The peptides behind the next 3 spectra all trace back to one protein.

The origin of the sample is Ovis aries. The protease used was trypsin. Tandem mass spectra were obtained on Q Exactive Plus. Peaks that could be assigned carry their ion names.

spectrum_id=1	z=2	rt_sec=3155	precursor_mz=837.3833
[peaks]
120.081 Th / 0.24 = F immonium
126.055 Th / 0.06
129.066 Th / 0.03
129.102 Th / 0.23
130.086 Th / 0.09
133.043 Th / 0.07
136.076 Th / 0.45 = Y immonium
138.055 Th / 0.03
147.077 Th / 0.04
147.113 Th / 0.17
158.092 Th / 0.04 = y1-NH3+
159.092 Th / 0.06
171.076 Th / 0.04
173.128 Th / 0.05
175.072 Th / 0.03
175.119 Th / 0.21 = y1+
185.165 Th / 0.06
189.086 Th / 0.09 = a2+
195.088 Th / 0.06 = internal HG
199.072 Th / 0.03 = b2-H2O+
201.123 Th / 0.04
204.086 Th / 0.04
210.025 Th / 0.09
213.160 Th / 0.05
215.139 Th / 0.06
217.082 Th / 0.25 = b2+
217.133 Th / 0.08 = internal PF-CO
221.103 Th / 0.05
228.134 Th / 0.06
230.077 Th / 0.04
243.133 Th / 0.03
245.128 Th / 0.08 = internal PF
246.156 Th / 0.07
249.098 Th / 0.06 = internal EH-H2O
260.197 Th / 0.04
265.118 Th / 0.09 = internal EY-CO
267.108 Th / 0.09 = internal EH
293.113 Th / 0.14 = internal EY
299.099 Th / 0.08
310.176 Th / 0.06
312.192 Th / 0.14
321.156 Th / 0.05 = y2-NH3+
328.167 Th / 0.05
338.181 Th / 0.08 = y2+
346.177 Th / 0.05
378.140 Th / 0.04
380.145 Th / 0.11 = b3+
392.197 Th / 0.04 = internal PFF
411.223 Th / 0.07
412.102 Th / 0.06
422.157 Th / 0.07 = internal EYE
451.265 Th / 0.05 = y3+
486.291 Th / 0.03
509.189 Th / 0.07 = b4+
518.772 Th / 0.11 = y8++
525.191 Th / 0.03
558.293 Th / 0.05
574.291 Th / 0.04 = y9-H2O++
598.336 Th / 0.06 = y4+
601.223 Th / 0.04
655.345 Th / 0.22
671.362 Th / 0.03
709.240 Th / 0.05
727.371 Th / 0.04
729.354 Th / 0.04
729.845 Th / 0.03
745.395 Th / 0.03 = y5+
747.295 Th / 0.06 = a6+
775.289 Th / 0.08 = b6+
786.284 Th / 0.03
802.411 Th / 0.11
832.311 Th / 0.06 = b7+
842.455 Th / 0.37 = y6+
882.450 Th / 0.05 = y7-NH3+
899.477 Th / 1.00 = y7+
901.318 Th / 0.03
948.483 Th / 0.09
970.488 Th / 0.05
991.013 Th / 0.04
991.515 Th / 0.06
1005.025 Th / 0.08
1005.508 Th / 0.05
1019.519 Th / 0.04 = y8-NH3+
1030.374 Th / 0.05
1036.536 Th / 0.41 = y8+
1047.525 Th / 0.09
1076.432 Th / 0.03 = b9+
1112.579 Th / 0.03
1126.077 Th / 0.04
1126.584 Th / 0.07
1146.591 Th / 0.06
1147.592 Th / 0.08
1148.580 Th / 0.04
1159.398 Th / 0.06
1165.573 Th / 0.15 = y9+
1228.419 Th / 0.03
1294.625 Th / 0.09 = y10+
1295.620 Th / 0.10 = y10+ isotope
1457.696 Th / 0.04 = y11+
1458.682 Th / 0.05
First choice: SEYEEHGPFFLYR
Reliability: 99%

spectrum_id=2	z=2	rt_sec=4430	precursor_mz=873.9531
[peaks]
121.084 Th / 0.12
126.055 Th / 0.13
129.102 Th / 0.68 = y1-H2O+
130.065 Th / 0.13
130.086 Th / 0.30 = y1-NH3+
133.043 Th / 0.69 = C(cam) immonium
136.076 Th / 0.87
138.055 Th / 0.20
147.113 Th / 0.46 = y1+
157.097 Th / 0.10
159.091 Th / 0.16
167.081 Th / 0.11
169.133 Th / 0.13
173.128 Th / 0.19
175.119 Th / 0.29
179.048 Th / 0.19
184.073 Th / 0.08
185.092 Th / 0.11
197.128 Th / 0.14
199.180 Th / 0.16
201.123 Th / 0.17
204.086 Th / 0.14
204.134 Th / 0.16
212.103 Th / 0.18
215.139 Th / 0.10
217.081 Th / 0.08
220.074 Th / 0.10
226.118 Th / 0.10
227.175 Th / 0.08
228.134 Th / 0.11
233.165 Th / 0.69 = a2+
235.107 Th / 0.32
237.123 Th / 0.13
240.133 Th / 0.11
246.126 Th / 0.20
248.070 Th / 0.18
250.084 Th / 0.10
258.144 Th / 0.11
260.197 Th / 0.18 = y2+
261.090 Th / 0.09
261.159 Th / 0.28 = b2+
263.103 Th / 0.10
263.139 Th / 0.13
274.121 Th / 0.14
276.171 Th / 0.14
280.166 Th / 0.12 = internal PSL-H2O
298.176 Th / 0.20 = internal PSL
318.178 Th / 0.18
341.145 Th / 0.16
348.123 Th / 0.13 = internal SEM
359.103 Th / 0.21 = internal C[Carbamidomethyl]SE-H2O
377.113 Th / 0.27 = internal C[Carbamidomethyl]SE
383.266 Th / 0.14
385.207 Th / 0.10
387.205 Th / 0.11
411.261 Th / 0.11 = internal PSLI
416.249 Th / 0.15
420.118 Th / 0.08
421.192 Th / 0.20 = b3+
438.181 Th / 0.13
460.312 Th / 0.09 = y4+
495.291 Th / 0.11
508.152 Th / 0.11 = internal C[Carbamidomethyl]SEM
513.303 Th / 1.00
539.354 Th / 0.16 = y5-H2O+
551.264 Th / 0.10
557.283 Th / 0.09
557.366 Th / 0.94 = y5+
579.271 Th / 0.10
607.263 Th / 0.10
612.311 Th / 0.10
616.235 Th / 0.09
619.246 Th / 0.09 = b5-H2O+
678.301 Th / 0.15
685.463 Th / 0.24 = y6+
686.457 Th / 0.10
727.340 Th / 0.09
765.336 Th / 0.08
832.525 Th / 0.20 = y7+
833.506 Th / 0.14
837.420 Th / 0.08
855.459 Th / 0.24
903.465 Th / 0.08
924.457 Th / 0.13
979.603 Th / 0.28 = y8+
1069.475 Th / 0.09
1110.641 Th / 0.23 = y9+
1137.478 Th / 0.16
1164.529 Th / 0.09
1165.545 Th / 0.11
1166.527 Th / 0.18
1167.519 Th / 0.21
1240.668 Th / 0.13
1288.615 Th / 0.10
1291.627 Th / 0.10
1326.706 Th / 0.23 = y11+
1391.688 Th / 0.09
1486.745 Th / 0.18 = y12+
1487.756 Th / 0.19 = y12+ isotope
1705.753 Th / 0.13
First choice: FLC[Carbamidomethyl]SEMFFKPSLIK
Reliability: 99%

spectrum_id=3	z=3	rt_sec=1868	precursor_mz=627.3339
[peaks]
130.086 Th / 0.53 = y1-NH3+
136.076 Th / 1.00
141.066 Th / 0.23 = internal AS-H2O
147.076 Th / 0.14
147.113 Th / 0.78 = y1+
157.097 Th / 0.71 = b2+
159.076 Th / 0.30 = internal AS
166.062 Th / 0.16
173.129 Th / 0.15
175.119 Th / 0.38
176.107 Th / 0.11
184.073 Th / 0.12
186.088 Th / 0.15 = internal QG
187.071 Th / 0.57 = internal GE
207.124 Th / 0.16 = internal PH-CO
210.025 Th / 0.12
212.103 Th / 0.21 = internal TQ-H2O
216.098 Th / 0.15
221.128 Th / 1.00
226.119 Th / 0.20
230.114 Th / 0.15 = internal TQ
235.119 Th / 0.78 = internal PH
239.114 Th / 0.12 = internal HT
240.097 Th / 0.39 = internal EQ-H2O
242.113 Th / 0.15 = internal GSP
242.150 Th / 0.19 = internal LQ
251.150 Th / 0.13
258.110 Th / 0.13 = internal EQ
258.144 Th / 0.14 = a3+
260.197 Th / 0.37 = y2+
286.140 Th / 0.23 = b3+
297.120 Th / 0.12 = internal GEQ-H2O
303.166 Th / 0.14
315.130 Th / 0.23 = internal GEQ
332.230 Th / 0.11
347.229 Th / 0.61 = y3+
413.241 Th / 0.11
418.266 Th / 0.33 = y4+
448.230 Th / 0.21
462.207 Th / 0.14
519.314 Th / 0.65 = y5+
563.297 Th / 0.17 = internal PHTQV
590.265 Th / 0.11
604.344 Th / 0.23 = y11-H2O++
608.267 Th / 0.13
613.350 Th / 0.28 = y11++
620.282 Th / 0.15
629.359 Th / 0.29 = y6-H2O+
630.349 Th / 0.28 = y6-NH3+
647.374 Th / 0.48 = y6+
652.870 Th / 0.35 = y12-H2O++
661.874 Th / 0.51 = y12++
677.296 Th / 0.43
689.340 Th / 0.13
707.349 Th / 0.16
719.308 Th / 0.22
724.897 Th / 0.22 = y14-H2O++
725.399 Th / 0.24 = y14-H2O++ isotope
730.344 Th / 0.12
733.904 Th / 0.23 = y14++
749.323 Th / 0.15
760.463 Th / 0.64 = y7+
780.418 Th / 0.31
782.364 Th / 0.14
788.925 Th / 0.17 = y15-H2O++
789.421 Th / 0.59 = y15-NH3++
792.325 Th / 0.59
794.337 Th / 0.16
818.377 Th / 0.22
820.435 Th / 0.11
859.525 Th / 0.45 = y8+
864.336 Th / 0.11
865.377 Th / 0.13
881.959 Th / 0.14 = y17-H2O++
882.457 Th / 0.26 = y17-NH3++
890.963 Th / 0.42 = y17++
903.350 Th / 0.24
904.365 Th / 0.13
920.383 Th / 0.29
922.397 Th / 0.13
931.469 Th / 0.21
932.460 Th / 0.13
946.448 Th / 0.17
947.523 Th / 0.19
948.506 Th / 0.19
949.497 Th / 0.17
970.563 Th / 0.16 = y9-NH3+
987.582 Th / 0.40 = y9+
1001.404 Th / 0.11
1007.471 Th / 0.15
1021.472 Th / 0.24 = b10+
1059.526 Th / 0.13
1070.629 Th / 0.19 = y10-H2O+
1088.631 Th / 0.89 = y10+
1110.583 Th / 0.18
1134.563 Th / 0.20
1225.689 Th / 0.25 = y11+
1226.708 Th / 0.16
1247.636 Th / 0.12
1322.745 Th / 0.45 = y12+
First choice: VGEQGSPHTQVLQTASLK
Reliability: 99%

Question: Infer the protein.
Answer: Actin-like protein 7A (JEQ12_008756, A0A6P3YHC8).

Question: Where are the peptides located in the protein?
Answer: VGEQGSPHTQVLQTASLK (22-39), FLCSEMFFKPSLIK (319-332), SEYEEHGPFFLYR (423-435).

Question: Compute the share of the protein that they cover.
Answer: Of 438 residues, they cover 45 (10%).